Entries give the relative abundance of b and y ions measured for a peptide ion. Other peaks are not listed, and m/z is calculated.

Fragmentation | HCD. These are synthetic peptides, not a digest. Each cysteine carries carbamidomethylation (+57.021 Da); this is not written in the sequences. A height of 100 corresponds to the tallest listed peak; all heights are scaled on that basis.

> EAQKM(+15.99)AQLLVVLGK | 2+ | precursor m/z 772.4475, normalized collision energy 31
x 147.113; rel_int 27; assignment y1
x 201.087; rel_int 2; assignment b2
x 204.134; rel_int 84; assignment y2
x 317.218; rel_int 100; assignment y3
x 329.146; rel_int 20; assignment b3
x 402.189; rel_int 2; assignment b7++
x 416.287; rel_int 69; assignment y4
x 457.241; rel_int 8; assignment b4
x 458.731; rel_int 36; assignment b8++
x 515.273; rel_int 48; assignment b9++
x 515.355; rel_int 25; assignment y5
x 564.808; rel_int 38; assignment b10++
x 604.276; rel_int 11; assignment b5
x 608.378; rel_int 29; assignment y11++
x 614.342; rel_int 12; assignment b11++
x 628.439; rel_int 17; assignment y6
x 672.408; rel_int 20; assignment y12++
x 675.313; rel_int 8; assignment b6
x 707.926; rel_int 17; assignment y13++
x 741.523; rel_int 10; assignment y7
x 803.372; rel_int 7; assignment b7
x 869.582; rel_int 15; assignment y8
x 916.456; rel_int 21; assignment b8
x 940.619; rel_int 37; assignment y9
x 1029.540; rel_int 20; assignment b9
x 1087.654; rel_int 35; assignment y10
x 1128.608; rel_int 23; assignment b10
x 1215.749; rel_int 15; assignment y11
x 1227.677; rel_int 20; assignment b11
x 1340.761; rel_int 7; assignment b12
x 1397.782; rel_int 2; assignment b13

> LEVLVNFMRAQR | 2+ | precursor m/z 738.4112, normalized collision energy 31
x 175.119; rel_int 62; assignment y1
x 243.134; rel_int 91; assignment b2
x 303.178; rel_int 8; assignment y2
x 342.202; rel_int 79; assignment b3
x 374.215; rel_int 15; assignment y3
x 404.716; rel_int 3; assignment y6++
x 455.286; rel_int 29; assignment b4
x 461.737; rel_int 7; assignment y7++
x 511.272; rel_int 9; assignment y8++
x 530.316; rel_int 4; assignment y4
x 554.355; rel_int 8; assignment b5
x 567.814; rel_int 11; assignment y9++
x 617.348; rel_int 100; assignment y10++
x 651.355; rel_int 3; assignment b11++
x 661.356; rel_int 4; assignment y5
x 681.869; rel_int 12; assignment y11++
x 808.425; rel_int 3; assignment y6
x 815.466; rel_int 3; assignment b7
x 922.468; rel_int 15; assignment y7
x 1021.536; rel_int 10; assignment y8
x 1102.608; rel_int 7; assignment b9
x 1134.620; rel_int 5; assignment y9
x 1173.645; rel_int 5; assignment b10
x 1233.688; rel_int 2; assignment y10
x 1301.703; rel_int 30; assignment b11

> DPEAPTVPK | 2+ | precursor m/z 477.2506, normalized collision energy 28
x 147.113; rel_int 14; assignment y1
x 213.087; rel_int 42; assignment b2
x 244.166; rel_int 100; assignment y2
x 271.171; rel_int 11; assignment y5++
x 342.130; rel_int 65; assignment b3
x 343.234; rel_int 7; assignment y3
x 413.167; rel_int 35; assignment b4
x 419.737; rel_int 87; assignment y8++
x 444.282; rel_int 5; assignment y4
x 510.219; rel_int 2; assignment b5
x 541.334; rel_int 92; assignment y5
x 611.267; rel_int 4; assignment b6
x 612.372; rel_int 59; assignment y6
x 710.336; rel_int 14; assignment b7
x 741.414; rel_int 51; assignment y7
x 807.388; rel_int 2; assignment b8
x 838.467; rel_int 2; assignment y8

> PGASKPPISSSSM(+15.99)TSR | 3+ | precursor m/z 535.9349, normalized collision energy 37
x 155.081; rel_int 56; assignment b2
x 175.119; rel_int 23; assignment y1
x 226.119; rel_int 34; assignment b3
x 262.151; rel_int 11; assignment y2
x 269.653; rel_int 50; assignment b6++
x 313.151; rel_int 16; assignment b4
x 318.179; rel_int 44; assignment b7++
x 363.199; rel_int 7; assignment y3
x 374.721; rel_int 15; assignment b8++
x 441.246; rel_int 38; assignment b5
x 510.234; rel_int 9; assignment y4
x 534.753; rel_int 8; assignment y10++
x 538.298; rel_int 16; assignment b6
x 583.280; rel_int 100; assignment y11++
x 597.266; rel_int 17; assignment y5
x 647.327; rel_int 7; assignment y12++
x 684.298; rel_int 15; assignment y6
x 771.330; rel_int 16; assignment y7
x 858.362; rel_int 66; assignment y8
x 971.446; rel_int 14; assignment y9
x 1068.499; rel_int 25; assignment y10
x 1165.552; rel_int 41; assignment y11

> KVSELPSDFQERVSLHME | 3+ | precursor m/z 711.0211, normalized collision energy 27
x 148.060; rel_int 75; assignment y1
x 228.171; rel_int 21; assignment b2
x 279.101; rel_int 30; assignment y2
x 315.203; rel_int 6; assignment b3
x 416.160; rel_int 21; assignment y3
x 444.245; rel_int 11; assignment b4
x 557.329; rel_int 19; assignment b5
x 564.777; rel_int 5; assignment y9++
x 566.288; rel_int 5; assignment b10++
x 638.311; rel_int 25; assignment y10++
x 758.394; rel_int 7; assignment b13++
x 787.867; rel_int 93; assignment y13++
x 844.409; rel_int 26; assignment y14++
x 856.441; rel_int 13; assignment b8
x 858.452; rel_int 55; assignment b15++
x 908.930; rel_int 11; assignment y15++
x 926.981; rel_int 40; assignment b16++
x 952.446; rel_int 100; assignment y16++
x 992.501; rel_int 12; assignment b17++
x 1001.981; rel_int 35; assignment y17++

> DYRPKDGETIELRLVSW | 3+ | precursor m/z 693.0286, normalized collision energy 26
x 205.097; rel_int 46; assignment y1
x 279.098; rel_int 1; assignment b2
x 292.129; rel_int 86; assignment y2
x 388.190; rel_int 5; assignment b6++
x 391.198; rel_int 2; assignment y3
x 416.701; rel_int 1; assignment b7++
x 435.199; rel_int 15; assignment b3
x 481.222; rel_int 12; assignment b8++
x 504.282; rel_int 2; assignment y4
x 508.300; rel_int 2; assignment y8++
x 531.746; rel_int 20; assignment b9++
x 532.251; rel_int 8; assignment b4
x 558.824; rel_int 1; assignment y9++
x 588.288; rel_int 23; assignment b10++
x 652.810; rel_int 18; assignment b11++
x 660.383; rel_int 13; assignment y5
x 709.352; rel_int 4; assignment b12++
x 709.370; rel_int 4; assignment y12++
x 773.467; rel_int 25; assignment y6
x 775.373; rel_int 7; assignment b6
x 787.402; rel_int 12; assignment b13++
x 821.944; rel_int 3; assignment y14++
x 843.944; rel_int 15; assignment b14++
x 893.478; rel_int 100; assignment b15++
x 902.509; rel_int 45; assignment y7
x 936.994; rel_int 45; assignment b16++
x 961.437; rel_int 7; assignment b8
x 1015.594; rel_int 15; assignment y8
x 1062.485; rel_int 3; assignment b9
x 1116.641; rel_int 9; assignment y9

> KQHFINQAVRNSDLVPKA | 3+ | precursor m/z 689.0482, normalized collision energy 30
x 218.150; rel_int 19; assignment y2
x 257.161; rel_int 7; assignment b2
x 315.203; rel_int 100; assignment y3
x 394.220; rel_int 7; assignment b3
x 414.271; rel_int 3; assignment y4
x 527.355; rel_int 3; assignment y5
x 541.288; rel_int 4; assignment b4
x 611.844; rel_int 2; assignment b10++
x 654.372; rel_int 2; assignment b5
x 668.865; rel_int 1; assignment b11++
x 768.415; rel_int 1; assignment b6
x 769.895; rel_int 41; assignment b13++
x 826.437; rel_int 52; assignment b14++
x 836.462; rel_int 4; assignment y15++
x 875.971; rel_int 79; assignment b15++
x 904.992; rel_int 9; assignment y16++
x 969.021; rel_int 2; assignment y17++

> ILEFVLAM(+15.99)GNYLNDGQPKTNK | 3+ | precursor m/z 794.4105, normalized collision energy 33
x 147.113; rel_int 9; assignment y1
x 227.175; rel_int 67; assignment b2
x 261.156; rel_int 18; assignment y2
x 356.218; rel_int 35; assignment b3
x 362.203; rel_int 29; assignment y3
x 490.298; rel_int 5; assignment y4
x 503.286; rel_int 6; assignment b4
x 587.351; rel_int 100; assignment y5
x 602.355; rel_int 7; assignment b5
x 724.860; rel_int 9; assignment y13++
x 772.431; rel_int 39; assignment y7
x 798.378; rel_int 9; assignment y14++
x 833.896; rel_int 15; assignment y15++
x 887.458; rel_int 17; assignment y8
x 890.438; rel_int 14; assignment y16++
x 939.973; rel_int 5; assignment y17++
x 1001.501; rel_int 38; assignment y9
x 1013.507; rel_int 9; assignment y18++
x 1114.585; rel_int 25; assignment y10
x 1277.648; rel_int 12; assignment y11
x 1391.691; rel_int 7; assignment y12
x 1448.713; rel_int 21; assignment y13
x 1666.785; rel_int 6; assignment y15
x 1666.815; rel_int 6; assignment b15

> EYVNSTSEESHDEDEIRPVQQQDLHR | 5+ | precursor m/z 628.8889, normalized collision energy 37
x 156.593; rel_int 7; assignment y2++
x 175.119; rel_int 87; assignment y1
x 213.135; rel_int 8; assignment y3++
x 293.113; rel_int 43; assignment b2
x 312.178; rel_int 29; assignment y2
x 392.182; rel_int 3; assignment b3
x 398.707; rel_int 3; assignment y6++
x 425.262; rel_int 100; assignment y3
x 540.289; rel_int 63; assignment y4
x 560.797; rel_int 8; assignment y9++
x 638.847; rel_int 12; assignment y10++
x 668.347; rel_int 31; assignment y5
x 672.328; rel_int 48; assignment y16+++
x 694.304; rel_int 3; assignment b6
x 695.389; rel_int 58; assignment y11++
x 701.339; rel_int 27; assignment y17+++
x 744.353; rel_int 13; assignment y18+++
x 759.910; rel_int 41; assignment y12++
x 787.367; rel_int 14; assignment y19+++
x 796.406; rel_int 16; assignment y6
x 816.378; rel_int 45; assignment y20+++
x 817.424; rel_int 38; assignment y13++
x 850.060; rel_int 12; assignment y21+++
x 879.071; rel_int 8; assignment y22+++
x 881.945; rel_int 44; assignment y14++
x 906.058; rel_int 3; assignment b23+++
x 924.465; rel_int 7; assignment y7
x 939.459; rel_int 93; assignment y15++
x 1007.988; rel_int 33; assignment y16++
x 1051.504; rel_int 34; assignment y17++
x 1116.025; rel_int 12; assignment y18++
x 1120.586; rel_int 25; assignment y9